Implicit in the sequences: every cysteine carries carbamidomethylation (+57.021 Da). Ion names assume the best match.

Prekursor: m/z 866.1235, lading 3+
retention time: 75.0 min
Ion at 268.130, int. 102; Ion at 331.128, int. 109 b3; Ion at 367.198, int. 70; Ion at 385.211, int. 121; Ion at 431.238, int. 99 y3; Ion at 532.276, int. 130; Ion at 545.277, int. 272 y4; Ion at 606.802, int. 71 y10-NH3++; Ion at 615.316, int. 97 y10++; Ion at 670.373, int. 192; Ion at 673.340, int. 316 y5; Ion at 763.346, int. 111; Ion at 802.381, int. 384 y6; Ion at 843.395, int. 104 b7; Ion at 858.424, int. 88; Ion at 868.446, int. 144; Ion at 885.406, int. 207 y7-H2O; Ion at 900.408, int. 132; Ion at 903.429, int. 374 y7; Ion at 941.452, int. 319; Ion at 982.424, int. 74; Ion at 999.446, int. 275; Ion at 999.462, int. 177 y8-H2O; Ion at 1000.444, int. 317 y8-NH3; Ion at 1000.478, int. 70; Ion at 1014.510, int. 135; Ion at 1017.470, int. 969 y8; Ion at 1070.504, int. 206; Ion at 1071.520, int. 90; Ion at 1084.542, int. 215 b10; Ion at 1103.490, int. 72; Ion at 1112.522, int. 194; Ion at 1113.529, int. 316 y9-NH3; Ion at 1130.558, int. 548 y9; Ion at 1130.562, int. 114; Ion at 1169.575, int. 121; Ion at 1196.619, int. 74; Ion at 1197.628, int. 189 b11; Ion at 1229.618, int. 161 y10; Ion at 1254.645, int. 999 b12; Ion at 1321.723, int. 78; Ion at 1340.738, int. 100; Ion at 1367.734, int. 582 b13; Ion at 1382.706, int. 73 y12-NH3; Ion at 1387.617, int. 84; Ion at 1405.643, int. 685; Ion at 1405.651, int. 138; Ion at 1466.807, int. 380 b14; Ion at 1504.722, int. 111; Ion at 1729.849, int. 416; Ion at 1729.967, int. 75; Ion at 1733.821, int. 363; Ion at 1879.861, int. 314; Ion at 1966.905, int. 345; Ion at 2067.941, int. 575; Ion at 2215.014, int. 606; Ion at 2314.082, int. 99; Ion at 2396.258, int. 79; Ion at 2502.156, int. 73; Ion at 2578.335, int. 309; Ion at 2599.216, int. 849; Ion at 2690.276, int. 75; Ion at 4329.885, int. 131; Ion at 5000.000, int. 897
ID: SNEIVYHVAALGIVLNTEQNQQR (0.99)
Modified residues: none | Mass error: +3.1 ppm | Explained intensity: 43% | Bond coverage: 13 of 22 | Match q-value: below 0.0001

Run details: The sample material stems from Adineta vaga. Sample details: material: whole animal soluble protein extract. Digestion protease: trypsin. The mass spectrometer was timsTOF Pro.